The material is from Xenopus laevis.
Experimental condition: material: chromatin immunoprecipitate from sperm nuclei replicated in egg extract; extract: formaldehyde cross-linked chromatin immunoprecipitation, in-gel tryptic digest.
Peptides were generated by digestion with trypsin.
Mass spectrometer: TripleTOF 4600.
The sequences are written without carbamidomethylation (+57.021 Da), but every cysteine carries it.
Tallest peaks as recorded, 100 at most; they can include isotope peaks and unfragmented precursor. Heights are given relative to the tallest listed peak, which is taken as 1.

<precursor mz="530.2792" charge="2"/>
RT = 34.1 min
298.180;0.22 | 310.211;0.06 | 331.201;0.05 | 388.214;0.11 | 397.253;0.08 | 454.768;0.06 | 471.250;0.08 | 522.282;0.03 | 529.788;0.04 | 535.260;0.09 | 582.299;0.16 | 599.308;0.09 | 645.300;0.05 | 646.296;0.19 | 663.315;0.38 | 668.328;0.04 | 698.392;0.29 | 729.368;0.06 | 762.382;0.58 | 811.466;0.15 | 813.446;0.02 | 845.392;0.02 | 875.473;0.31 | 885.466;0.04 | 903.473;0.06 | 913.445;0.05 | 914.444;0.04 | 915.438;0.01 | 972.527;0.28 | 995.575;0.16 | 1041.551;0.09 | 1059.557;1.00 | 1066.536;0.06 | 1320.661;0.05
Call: SPLVQM(ox)GPSK
Reliability: 99%
Elemental formula: C45H78N12O15S | Calculated mass: 1058.5430 Da | Bond coverage: 8 of 9 | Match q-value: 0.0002 | Precursor neutral mass: 1058.544 Da | Order not fixed by the main ion series: P8-S9
Assigned peaks:
1059.56	precursor
762.38	y7
663.32	y6
875.47	y8
698.39	y7-CH4SO
972.53	y9
298.18	b3
646.30	y6-NH3
388.21	y4
535.26	y5
397.25	b4
729.37	b7
331.20	y3
645.30	y6-H2O
913.45	b9
914.44	b9 isotope